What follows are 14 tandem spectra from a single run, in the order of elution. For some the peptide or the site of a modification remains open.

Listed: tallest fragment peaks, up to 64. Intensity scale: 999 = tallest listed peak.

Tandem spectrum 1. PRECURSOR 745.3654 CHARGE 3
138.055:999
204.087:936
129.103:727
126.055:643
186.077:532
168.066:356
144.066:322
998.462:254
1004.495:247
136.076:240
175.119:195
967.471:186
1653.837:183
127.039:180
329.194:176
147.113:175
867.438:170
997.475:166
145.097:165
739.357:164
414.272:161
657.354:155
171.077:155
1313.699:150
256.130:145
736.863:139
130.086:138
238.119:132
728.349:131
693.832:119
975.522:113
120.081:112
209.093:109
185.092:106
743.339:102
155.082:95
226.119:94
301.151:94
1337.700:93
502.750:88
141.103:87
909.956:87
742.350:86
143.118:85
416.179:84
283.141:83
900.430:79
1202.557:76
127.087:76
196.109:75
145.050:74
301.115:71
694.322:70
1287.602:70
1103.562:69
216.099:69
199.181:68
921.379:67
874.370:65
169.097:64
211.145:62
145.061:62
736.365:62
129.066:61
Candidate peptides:
1. [Carbamidomethyl]-DKDSTTSEPLVHNSHDGPLK (unlikely)
Measured neutral mass: 2233.074 Da
Peak labels: 129.103 (y1-H2O) | 130.086 (y1-NH3) | 145.061 (a1) | 147.113 (y1) | 283.141 (b2-H2O) | 301.151 (b2) | 414.272 (y4) | 416.179 (b3) | 502.750 (y9++) | 657.354 (y12++) | 736.365 (y7-NH3) | 739.357 (precursor-H2O+++) | 867.438 (y8) | 909.956 (y17++) | 921.379 (b8) | 967.471 (y18++) | 1004.495 (y9) | 1103.562 (y10) | 1313.699 (y12)

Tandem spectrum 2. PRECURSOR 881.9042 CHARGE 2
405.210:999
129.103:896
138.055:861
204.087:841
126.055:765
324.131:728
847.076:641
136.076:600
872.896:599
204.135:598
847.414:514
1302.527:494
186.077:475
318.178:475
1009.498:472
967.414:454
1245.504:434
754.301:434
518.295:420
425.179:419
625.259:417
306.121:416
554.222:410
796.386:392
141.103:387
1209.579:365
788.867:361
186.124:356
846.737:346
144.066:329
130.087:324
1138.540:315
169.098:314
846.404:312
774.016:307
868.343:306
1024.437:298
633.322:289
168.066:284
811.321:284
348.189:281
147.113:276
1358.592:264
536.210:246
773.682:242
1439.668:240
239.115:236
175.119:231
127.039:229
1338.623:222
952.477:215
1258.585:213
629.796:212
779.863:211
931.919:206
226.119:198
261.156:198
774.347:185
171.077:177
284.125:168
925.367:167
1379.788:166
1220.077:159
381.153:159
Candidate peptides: no peptide assigned
Measured neutral mass: 1761.794 Da

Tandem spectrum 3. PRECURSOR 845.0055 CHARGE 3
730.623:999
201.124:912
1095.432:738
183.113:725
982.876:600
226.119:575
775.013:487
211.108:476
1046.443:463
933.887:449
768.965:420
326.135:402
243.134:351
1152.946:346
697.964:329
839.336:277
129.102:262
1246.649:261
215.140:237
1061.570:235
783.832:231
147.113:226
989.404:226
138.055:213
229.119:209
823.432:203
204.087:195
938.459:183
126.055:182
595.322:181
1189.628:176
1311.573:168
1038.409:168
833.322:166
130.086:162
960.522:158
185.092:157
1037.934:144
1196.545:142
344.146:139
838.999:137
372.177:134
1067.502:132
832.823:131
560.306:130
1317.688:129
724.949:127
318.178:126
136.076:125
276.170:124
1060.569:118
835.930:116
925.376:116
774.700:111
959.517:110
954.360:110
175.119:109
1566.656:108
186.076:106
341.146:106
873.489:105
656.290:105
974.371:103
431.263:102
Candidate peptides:
1. EVDPQGNEGT[Phospho]DDEEDLDRYEK (probable)
Theoretical neutral mass: 2531.9813 Da
Bond coverage: 12 of 20
Protein match: Zinc finger protein on ecdysone puffs (A0A8R2APL5)
Measured neutral mass: 2531.995 Da
Residues the ladder does not order: E1-V2, P4-Q5, N7-E8, G9-D11, L16-D17, R18-E20
Peak labels: 129.102 (y1-H2O) | 130.086 (y1-NH3) | 136.076 (imm Y) | 147.113 (y1) | 201.124 (a2) | 211.108 (b2-H2O) | 226.119 (PQ internal) | 229.119 (b2) | 326.135 (b3-H2O) | 341.146 (DPQ internal) | 344.146 (b3) | 595.322 (y4) | 656.290 (y10++) | 730.623 (y18+++) | 768.965 (y19+++) | 783.832 (y13-H3PO4++) | 823.432 (y6) | 832.823 (y13++) | 833.322 (y13++ iso1) | 838.999 (precursor-H2O+++) | 839.336 (precursor-H2O+++ iso1) | 933.887 (y16-H3PO4++) | 938.459 (y7) | 954.360 (y15++) | 974.371 (y16-NH3++) | 982.876 (y16++) | 1046.443 (y18-H3PO4++) | 1067.502 (y8) | 1095.432 (y18++) | 1152.946 (y19++) | 1196.545 (y9) | 1311.573 (y10) | 1566.656 (y13-H3PO4)

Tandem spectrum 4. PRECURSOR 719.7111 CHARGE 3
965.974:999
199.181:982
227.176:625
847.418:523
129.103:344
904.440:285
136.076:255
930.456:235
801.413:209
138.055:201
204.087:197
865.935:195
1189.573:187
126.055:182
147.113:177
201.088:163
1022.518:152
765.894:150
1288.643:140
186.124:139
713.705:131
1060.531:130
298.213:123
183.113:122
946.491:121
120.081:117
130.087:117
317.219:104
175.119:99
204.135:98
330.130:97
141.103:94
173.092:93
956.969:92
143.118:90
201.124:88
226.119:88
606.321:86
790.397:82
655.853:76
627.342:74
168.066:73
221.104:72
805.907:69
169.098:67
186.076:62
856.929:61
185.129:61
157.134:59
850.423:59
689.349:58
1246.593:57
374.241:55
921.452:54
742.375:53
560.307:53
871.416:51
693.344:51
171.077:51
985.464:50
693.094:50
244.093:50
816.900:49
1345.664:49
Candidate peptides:
1. ILAEEAGK[Carbamidomethyl]VENVGTENEGIK (possible)
2. ILAEEAGKVE[Carbamidomethyl]NVGTENEGIK (unlikely)
Same sequence; the site is what is uncertain.
Measured neutral mass: 2156.111 Da
Peak labels (best match): 129.103 (y1-H2O) | 130.087 (y1-NH3) | 147.113 (y1) | 157.134 (LA-CO internal) | 173.092 (AE-CO internal) | 185.129 (LA internal) | 199.181 (a2) | 201.088 (AE internal) | 227.176 (b2) | 244.093 (EN internal) | 298.213 (b3) | 317.219 (y3) | 330.130 (AEE internal) | 560.307 (y5) | 606.321 (b11++) | 627.342 (b6) | 655.853 (b12++) | 689.349 (y6) | 713.705 (precursor-H2O+++) | 765.894 (y14++) | 790.397 (y7) | 801.413 (y15++) | 847.418 (y8) | 856.929 (y16-H2O++) | 865.935 (y16++) | 921.452 (y17-H2O++) | 930.456 (y17++) | 946.491 (y9) | 956.969 (y18-H2O++) | 965.974 (y18++) | 1022.518 (y19++) | 1060.531 (y10) | 1189.573 (y11) | 1288.643 (y12)

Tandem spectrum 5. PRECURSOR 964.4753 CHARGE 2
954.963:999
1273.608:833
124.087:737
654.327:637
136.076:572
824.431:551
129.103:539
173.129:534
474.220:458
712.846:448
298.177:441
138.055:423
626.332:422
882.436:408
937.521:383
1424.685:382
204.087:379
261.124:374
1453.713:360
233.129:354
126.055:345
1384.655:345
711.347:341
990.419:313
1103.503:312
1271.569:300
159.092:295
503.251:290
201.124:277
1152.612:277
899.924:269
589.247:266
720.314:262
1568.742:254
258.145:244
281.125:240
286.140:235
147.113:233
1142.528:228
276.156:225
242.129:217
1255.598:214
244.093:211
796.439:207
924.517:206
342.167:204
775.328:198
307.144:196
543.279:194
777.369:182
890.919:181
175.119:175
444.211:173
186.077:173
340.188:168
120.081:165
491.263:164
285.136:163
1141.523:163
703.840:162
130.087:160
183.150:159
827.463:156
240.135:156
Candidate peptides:
1. SIENVIEGQHVHFEC[Carbamidomethyl]K with an M+2 precursor (likely)
Measured neutral mass: 1926.936 Da (M+2 peak)
Peak labels: 120.081 (imm F) | 129.103 (y1-H2O) | 130.087 (y1-NH3) | 147.113 (y1) | 173.129 (a2) | 201.124 (b2) | 307.144 (y2) | 444.211 (b4) | 543.279 (b5) | 720.314 (y5) | 1141.523 (y9) | 1142.528 (y9 iso1)

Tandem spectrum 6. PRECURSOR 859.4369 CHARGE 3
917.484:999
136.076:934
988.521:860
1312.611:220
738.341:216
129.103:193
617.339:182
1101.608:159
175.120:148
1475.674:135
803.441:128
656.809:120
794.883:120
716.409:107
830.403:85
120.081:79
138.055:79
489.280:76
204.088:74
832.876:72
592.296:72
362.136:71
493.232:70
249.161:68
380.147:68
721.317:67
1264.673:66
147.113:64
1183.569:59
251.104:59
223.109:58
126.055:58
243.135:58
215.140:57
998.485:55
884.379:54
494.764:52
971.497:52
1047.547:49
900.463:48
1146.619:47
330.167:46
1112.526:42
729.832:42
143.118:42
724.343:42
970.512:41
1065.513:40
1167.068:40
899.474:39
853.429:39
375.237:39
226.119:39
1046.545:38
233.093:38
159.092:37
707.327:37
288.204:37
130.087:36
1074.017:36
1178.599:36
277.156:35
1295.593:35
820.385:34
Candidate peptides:
1. YSELVDKYNAEYIAGGSVQNSLR (confident)
Theoretical neutral mass: 2575.2554 Da
Bond coverage: 19 of 22
Protein match: Adenosine kinase (692855, Q2F635)
Measured neutral mass: 2575.289 Da
Residues the ladder does not order: Y1-S2, K7-Y8
Peak labels: 136.076 (imm Y) | 175.120 (y1) | 215.140 (EL-CO internal) | 223.109 (a2) | 233.093 (b2-H2O) | 243.135 (EL internal) | 249.161 (YI-CO internal) | 251.104 (b2) | 277.156 (YI internal) | 288.204 (y2) | 330.167 (SEL internal) | 362.136 (b3-H2O) | 375.237 (y3) | 380.147 (b3) | 489.280 (y4) | 493.232 (b4) | 494.764 (y10++) | 592.296 (b5) | 617.339 (y5) | 656.809 (b11++) | 707.327 (b6) | 716.409 (y6) | 729.832 (b12-NH3++) | 738.341 (b12++) | 794.883 (b13++) | 803.441 (y7) | 830.403 (b14++) | 853.429 (precursor-H2O+++) | 899.474 (y9-H2O) | 900.463 (y9-NH3) | 917.484 (y9) | 970.512 (y10-H2O) | 971.497 (y10-NH3) | 988.521 (y10) | 998.485 (b8) | 1101.608 (y11) | 1112.526 (b9) | 1183.569 (b10) | 1264.673 (y12) | 1295.593 (b11-NH3) | 1312.611 (b11) | 1475.674 (b12)

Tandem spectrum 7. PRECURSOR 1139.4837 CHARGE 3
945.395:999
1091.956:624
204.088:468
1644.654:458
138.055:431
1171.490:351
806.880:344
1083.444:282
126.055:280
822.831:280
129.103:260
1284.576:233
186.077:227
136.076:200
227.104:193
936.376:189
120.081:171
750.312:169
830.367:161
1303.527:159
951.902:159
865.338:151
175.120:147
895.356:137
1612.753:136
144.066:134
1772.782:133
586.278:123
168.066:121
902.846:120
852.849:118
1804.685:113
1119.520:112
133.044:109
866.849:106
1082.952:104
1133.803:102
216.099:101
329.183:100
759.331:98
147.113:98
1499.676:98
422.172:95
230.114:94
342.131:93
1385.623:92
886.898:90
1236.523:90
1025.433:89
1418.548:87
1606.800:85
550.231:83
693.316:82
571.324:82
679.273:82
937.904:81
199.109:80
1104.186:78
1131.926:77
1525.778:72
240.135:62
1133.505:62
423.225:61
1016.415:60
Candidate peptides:
1. [Carbamidomethyl]-AREESEADPEITNLC[Carbamidomethyl]PEDGYFADAEQC[Carbamidomethyl]DK (unlikely)
2. ARE[Carbamidomethyl]ESEADPEITNLC[Carbamidomethyl]PEDGYFADAEQC[Carbamidomethyl]DK (unlikely)
3. AREE[Carbamidomethyl]SEADPEITNLC[Carbamidomethyl]PEDGYFADAEQC[Carbamidomethyl]DK (unlikely)
4. AREESE[Carbamidomethyl]ADPEITNLC[Carbamidomethyl]PEDGYFADAEQC[Carbamidomethyl]DK (unlikely)
Same sequence; the site is what is uncertain.
Measured neutral mass: 3415.429 Da
Peak labels (best match): 120.081 (imm F) | 129.103 (y1-H2O) | 133.044 (imm C(cam)) | 136.076 (imm Y) | 147.113 (y1) | 199.109 (PE-CO internal) | 216.099 (TN internal) | 227.104 (PE internal) | 329.183 (ITN internal) | 342.131 (DPE internal) | 422.172 (y3) | 550.231 (y4) | 679.273 (y5) | 693.316 (b12++) | 750.312 (y6) | 759.331 (b6) | 806.880 (b14++) | 822.831 (y14++) | 830.367 (b7) | 865.338 (y7) | 886.898 (b15++) | 902.846 (y15++) | 936.376 (y8) | 945.395 (b8) | 1016.415 (y17++) | 1083.444 (y9) | 1133.803 (precursor-NH3+++) | 1171.490 (b10) | 1236.523 (y21++) | 1284.576 (b11) | 1303.527 (y11) | 1385.623 (b12) | 1418.548 (y12) | 1499.676 (b13) | 1612.753 (b14) | 1644.654 (y14) | 1772.782 (b15) | 1804.685 (y15)

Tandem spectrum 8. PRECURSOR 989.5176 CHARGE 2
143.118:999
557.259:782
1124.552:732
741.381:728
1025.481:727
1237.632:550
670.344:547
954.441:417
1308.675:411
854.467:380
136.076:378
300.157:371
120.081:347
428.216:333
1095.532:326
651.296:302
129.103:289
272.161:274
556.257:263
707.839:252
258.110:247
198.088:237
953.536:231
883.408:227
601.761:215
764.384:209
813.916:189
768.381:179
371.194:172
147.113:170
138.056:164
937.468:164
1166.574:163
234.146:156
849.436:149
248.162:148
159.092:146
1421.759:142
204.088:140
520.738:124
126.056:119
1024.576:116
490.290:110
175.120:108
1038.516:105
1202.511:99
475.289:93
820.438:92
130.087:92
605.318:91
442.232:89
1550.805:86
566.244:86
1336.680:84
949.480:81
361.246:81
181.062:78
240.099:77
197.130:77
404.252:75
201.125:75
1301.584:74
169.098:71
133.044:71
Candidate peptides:
1. [Carbamidomethyl]-IEQELAIVAADYDEITK (likely)
Measured neutral mass: 1977.021 Da
Peak labels: 129.103 (y1-H2O) | 130.087 (y1-NH3) | 136.076 (imm Y) | 143.118 (a1) | 147.113 (y1) | 240.099 (EQ-H2O internal) | 248.162 (y2) | 258.110 (EQ internal) | 272.161 (a2) | 300.157 (b2) | 361.246 (y3) | 371.194 (QEL internal) | 428.216 (b3) | 442.232 (QELA internal) | 490.290 (y4) | 557.259 (b4) | 605.318 (y5) | 670.344 (b5) | 741.381 (b6) | 768.381 (y6) | 854.467 (b7) | 883.408 (y7) | 953.536 (b8) | 954.441 (y8) | 1024.576 (b9) | 1025.481 (y9) | 1124.552 (y10) | 1237.632 (y11) | 1308.675 (y12) | 1421.759 (y13) | 1550.805 (y14)

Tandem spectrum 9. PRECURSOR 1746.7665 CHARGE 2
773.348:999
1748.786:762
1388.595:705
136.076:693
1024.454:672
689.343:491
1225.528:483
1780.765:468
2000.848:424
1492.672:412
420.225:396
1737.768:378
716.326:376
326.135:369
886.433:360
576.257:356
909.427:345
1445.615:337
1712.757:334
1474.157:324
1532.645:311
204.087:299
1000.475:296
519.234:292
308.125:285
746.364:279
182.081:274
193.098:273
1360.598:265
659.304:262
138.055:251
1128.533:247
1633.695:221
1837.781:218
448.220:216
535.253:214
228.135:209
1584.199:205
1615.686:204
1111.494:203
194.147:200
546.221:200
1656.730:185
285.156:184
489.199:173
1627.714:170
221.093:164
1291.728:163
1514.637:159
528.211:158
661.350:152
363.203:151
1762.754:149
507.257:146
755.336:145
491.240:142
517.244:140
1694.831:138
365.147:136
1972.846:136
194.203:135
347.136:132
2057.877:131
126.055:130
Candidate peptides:
1. FTPIY[Phospho]DFGYVAM[Oxidation]NFGWVYPEDSGEYLC[Carbamidomethyl]R (unlikely)
2. FT[Phospho]PIYDFGYVAM[Oxidation]NFGWVYPEDSGEYLC[Carbamidomethyl]R (unlikely)
3. FTPIYDFGY[Phospho]VAM[Oxidation]NFGWVYPEDSGEYLC[Carbamidomethyl]R (unlikely)
Same sequence; the site is what is uncertain.
Measured neutral mass: 3491.518 Da
Peak labels (best match): 136.076 (imm Y) | 1225.528 (y10) | 1388.595 (y11) | 1615.686 (b13) | 1656.730 (y13-NH3) | 1712.757 (y14-H2O) | 1762.754 (b14)

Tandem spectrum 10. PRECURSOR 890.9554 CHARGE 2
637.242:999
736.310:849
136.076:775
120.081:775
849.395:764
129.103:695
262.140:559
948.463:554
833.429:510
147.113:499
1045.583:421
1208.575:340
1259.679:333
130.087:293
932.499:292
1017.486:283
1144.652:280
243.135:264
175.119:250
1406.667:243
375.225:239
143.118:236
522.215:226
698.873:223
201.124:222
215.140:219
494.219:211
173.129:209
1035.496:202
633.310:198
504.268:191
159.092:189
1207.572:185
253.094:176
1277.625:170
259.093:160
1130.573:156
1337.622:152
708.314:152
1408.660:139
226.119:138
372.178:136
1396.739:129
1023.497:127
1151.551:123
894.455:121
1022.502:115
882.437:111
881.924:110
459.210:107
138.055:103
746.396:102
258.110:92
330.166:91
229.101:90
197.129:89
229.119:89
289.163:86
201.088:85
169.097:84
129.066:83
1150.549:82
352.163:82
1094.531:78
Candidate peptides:
1. C[Pyro-carbamidomethyl]LQHDVLVSIEEIDK (likely)
Measured neutral mass: 1779.896 Da
Peak labels: 129.103 (y1-H2O) | 130.087 (y1-NH3) | 147.113 (y1) | 173.129 (SI-CO internal) | 201.124 (SI internal) | 215.140 (IE-CO internal) | 229.101 (a2) | 229.119 (ID internal) | 243.135 (IE internal) | 253.094 (HD internal) | 259.093 (EE internal) | 262.140 (y2) | 330.166 (SIE internal) | 352.163 (HDV internal) | 372.178 (IEE internal) | 375.225 (y3) | 459.210 (SIEE internal) | 494.219 (a4) | 504.268 (y4) | 522.215 (b4) | 633.310 (y5) | 637.242 (b5) | 698.873 (y12++) | 708.314 (a6) | 736.310 (b6) | 746.396 (y6) | 833.429 (y7) | 849.395 (b7) | 882.437 (precursor-NH3++) | 932.499 (y8) | 948.463 (b8) | 1017.486 (b9-H2O) | 1035.496 (b9) | 1045.583 (y9) | 1130.573 (b10-H2O) | 1144.652 (y10) | 1259.679 (y11) | 1277.625 (b11) | 1396.739 (y12) | 1406.667 (b12)

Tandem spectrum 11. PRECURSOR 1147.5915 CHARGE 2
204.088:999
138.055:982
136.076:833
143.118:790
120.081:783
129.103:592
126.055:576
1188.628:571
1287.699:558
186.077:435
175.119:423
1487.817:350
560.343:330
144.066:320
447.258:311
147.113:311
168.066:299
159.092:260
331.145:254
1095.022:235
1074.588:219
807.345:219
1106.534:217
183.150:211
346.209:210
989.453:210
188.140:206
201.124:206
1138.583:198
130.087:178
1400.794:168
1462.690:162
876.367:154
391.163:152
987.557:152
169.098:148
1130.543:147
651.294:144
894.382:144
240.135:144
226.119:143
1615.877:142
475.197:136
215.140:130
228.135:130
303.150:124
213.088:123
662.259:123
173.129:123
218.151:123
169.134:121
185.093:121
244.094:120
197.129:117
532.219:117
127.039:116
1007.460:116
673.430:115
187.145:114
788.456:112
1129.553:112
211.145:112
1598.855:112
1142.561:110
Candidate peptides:
1. [Carbamidomethyl]-LC[Carbamidomethyl]GSGFQSIVNSAQDILTGAAK (possible)
Measured neutral mass: 2293.168 Da
Peak labels: 120.081 (imm F) | 129.103 (y1-H2O) | 130.087 (y1-NH3) | 143.118 (a1) | 147.113 (y1) | 187.145 (LT-CO internal) | 197.129 (LT-H2O internal) | 201.124 (y2-NH3) | 215.140 (LT internal) | 218.151 (y2) | 244.094 (QD internal) | 303.150 (a2) | 331.145 (b2) | 346.209 (y4) | 447.258 (y5) | 475.197 (b4) | 532.219 (b5) | 560.343 (y6) | 673.430 (y7) | 788.456 (y8) | 807.345 (b7) | 876.367 (b8-H2O) | 894.382 (b8) | 987.557 (y10) | 989.453 (b9-H2O) | 1007.460 (b9) | 1074.588 (y11) | 1106.534 (b10) | 1138.583 (precursor-H2O++) | 1188.628 (y12) | 1287.699 (y13) | 1400.794 (y14) | 1487.817 (y15) | 1598.855 (y16-NH3) | 1615.877 (y16)

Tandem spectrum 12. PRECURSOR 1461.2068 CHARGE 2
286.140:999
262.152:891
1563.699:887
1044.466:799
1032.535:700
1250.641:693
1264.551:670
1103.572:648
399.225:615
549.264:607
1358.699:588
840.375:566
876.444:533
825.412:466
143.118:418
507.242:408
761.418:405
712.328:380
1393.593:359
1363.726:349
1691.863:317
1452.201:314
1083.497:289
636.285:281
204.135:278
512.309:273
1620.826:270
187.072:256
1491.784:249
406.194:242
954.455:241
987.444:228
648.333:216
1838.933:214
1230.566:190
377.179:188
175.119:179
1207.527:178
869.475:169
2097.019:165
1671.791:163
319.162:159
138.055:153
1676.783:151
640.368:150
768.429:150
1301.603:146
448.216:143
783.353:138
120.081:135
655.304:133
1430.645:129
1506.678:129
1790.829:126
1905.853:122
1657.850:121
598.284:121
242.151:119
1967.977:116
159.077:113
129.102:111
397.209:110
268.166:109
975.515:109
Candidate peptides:
1. [Carbamidomethyl]-LPESNNIEEFAEQLFAGVDLVTADSR (likely)
Measured neutral mass: 2920.399 Da
Peak labels: 120.081 (imm F) | 143.118 (a1) | 159.077 (AD-CO internal) | 175.119 (y1) | 187.072 (AD internal) | 242.151 (QL internal) | 262.152 (y2) | 268.166 (b2) | 377.179 (y3) | 397.209 (b3) | 448.216 (y4) | 549.264 (y5) | 598.284 (b5) | 648.333 (y6) | 655.304 (PESNNI internal) | 712.328 (b6) | 761.418 (y7) | 825.412 (b7) | 876.444 (y8) | 954.455 (b8) | 975.515 (y9) | 1032.535 (y10) | 1083.497 (b9) | 1103.572 (y11) | 1230.566 (b10) | 1250.641 (y12) | 1301.603 (b11) | 1363.726 (y13) | 1430.645 (b12) | 1452.201 (precursor-H2O++) | 1491.784 (y14) | 1620.826 (y15) | 1671.791 (b14) | 1691.863 (y16) | 1838.933 (y17) | 1967.977 (y18) | 2097.019 (y19)

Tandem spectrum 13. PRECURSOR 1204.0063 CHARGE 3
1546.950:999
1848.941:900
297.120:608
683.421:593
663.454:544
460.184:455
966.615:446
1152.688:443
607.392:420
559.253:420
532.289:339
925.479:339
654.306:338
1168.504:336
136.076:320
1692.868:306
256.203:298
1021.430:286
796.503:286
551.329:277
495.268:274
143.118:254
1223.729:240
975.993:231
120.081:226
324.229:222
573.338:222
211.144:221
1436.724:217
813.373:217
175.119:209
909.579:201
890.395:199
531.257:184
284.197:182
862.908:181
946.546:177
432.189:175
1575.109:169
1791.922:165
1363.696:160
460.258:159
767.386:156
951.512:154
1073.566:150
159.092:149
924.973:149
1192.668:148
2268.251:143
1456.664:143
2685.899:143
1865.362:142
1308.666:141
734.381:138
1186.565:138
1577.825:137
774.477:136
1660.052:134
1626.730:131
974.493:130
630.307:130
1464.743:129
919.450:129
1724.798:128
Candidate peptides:
1. [Carbamidomethyl]-ILC[Carbamidomethyl]WMEMFWTLGVILLPLIAWGIIPIQGIR (unlikely)
Measured neutral mass: 3608.997 Da
Peak labels: 120.081 (imm F) | 143.118 (a1) | 159.092 (imm W) | 175.119 (y1) | 256.203 (a2) | 284.197 (b2) | 324.229 (LLP internal) | 630.307 (b4) | 683.421 (y6) | 796.503 (y7) | 890.395 (b6) | 909.579 (y8) | 966.615 (y9) | 1021.430 (b7) | 1152.688 (y10) | 1168.504 (b8) | 1223.729 (y11) | 1546.950 (y14) | 1660.052 (y15) | 1724.798 (b13)

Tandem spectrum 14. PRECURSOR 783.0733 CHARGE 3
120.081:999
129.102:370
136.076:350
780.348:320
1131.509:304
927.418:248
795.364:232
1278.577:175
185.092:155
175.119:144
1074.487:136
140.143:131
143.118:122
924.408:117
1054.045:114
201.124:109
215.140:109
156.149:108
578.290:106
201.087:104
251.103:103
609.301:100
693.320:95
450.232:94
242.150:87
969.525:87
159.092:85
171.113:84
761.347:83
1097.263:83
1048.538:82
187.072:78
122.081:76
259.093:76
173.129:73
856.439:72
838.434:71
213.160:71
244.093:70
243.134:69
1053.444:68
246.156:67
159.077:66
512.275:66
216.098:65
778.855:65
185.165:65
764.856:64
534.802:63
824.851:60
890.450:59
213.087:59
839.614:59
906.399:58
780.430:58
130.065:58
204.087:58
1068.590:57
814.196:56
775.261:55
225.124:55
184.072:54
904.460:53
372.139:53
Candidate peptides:
1. ELIDANTVIVFGFFSDQSSTR with an M+1 precursor (confident)
Theoretical neutral mass: 2345.1539 Da
Bond coverage: 12 of 20
Protein match: Protein disulfide-isomerase (PDI, Q9GPH2)
Measured neutral mass: 2346.198 Da (M+1 peak)
Residues the ladder does not order: E1-L2, I3-V8, S18-T20
Peak labels: 120.081 (imm F) | 159.077 (DA-CO internal) | 173.129 (TV-CO internal) | 175.119 (y1) | 185.165 (VI-CO internal) | 187.072 (DA internal) | 201.124 (TV internal) | 213.160 (VI internal) | 215.140 (a2) | 216.098 (NT internal) | 225.124 (b2-H2O) | 243.134 (b2) | 244.093 (DQ internal) | 450.232 (y4) | 578.290 (y5) | 693.320 (y6) | 780.348 (y7) | 838.434 (b8-H2O) | 856.439 (b8) | 927.418 (y8) | 969.525 (b9) | 1068.590 (b10) | 1074.487 (y9) | 1131.509 (y10) | 1278.577 (y11)

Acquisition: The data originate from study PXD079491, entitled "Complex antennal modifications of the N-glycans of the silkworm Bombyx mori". In terms of species, the sample is from Bombyx mori. Enzyme: trypsin. The instrument in this experiment was Q Exactive HF; ions were fragmented by HCD.